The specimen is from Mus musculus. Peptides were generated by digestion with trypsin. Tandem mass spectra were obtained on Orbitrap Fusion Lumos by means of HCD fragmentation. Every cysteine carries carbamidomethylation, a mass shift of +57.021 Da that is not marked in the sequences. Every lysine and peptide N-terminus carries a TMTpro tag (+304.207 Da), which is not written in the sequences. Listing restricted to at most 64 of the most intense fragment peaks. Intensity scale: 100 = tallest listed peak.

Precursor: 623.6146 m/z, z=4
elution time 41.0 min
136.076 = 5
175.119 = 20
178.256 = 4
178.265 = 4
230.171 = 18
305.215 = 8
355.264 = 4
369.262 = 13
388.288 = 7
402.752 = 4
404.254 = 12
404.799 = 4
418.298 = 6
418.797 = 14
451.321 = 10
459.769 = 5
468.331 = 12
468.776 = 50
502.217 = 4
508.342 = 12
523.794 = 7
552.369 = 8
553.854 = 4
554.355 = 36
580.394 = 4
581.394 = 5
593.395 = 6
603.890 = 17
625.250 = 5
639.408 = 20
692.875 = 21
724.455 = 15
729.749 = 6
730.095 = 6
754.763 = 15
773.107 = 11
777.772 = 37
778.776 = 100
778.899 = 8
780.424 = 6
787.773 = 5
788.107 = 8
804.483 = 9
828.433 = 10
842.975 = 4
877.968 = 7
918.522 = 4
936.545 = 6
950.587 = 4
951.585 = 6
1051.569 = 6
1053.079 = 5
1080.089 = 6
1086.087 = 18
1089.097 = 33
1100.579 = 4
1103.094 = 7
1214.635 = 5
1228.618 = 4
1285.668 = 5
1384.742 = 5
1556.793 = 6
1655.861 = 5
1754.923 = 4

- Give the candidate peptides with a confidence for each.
  KVVGDVAYDEAKER, 0.99

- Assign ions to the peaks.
  136.076: imm(Y)
175.119: y1
305.215: intact tag
369.262: b1 2+
404.254: y4 2+
418.797: b2 2+
459.769: y5-H2O 2+
468.331: b3 2+
468.776: y5 2+
554.355: b5 2+
603.890: b6 2+
639.408: b7 2+
692.875: y9 2+
730.095: b12 3+
773.107: b13 3+
778.899: y11 2+
828.433: y12 2+
842.975: b10 2+
877.968: y13 2+
936.545: y5
1051.569: y6
1214.635: y7
1285.668: y8
1384.742: y9
1556.793: y11
1655.861: y12
1754.923: y13